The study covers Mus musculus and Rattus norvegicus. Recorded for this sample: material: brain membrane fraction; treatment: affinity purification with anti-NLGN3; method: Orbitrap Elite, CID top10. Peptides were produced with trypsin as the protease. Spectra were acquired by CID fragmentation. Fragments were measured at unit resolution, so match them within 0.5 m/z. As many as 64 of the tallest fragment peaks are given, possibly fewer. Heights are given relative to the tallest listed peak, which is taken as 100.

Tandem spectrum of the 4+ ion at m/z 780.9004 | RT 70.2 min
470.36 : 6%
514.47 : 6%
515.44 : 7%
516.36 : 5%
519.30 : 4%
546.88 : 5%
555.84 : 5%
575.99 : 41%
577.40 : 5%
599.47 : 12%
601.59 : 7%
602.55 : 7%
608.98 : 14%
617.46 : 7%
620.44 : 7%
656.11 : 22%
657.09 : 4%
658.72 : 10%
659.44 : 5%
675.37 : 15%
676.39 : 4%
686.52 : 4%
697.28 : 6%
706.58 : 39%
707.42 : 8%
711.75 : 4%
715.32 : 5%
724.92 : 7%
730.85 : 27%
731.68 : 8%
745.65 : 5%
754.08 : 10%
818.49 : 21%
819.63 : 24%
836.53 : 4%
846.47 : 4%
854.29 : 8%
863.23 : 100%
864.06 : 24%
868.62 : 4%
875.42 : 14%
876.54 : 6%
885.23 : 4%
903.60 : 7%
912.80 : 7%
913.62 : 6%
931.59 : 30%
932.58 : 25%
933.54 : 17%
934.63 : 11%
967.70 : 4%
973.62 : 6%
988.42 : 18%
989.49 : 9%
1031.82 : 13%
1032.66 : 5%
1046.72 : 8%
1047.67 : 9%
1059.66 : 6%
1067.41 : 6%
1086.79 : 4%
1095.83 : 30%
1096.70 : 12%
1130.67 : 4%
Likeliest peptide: RITVFGSGIGASC(+47.98)VSLLTLSHHSEGLFQR, 85%
Mods: trioxidation on C13
Elemental formula: C135H218N40O43S
Mass error: -3.1 ppm
Intensity explained: 55%
Bonds covered: 13 of 28
Observed mass: 3119.572 Da
Order not shown by the fragments: R1-V4, G6-G8, G10-A11, S12-C13, L19-H21, S23-E24, G25-R29
Peak identities:
620.44  y5
836.53  y7 +SE
973.62  y8 +H
656.11  y11++ +LSH
706.58  y12++ +T
819.63  y14++ +LL
863.23  y15++ +S
575.99  y15+++
608.98  y16+++ +V
1031.82  y18++ +SC(+47.98)
1095.83  y20++ +GA
730.85  y20+++
470.36  b4
617.46  b5 +F
818.49  b8 +GSG
931.59  b9 +I
1059.66  b11 +GA
599.47  b5-H2O or y10++
988.42  y17++ or b10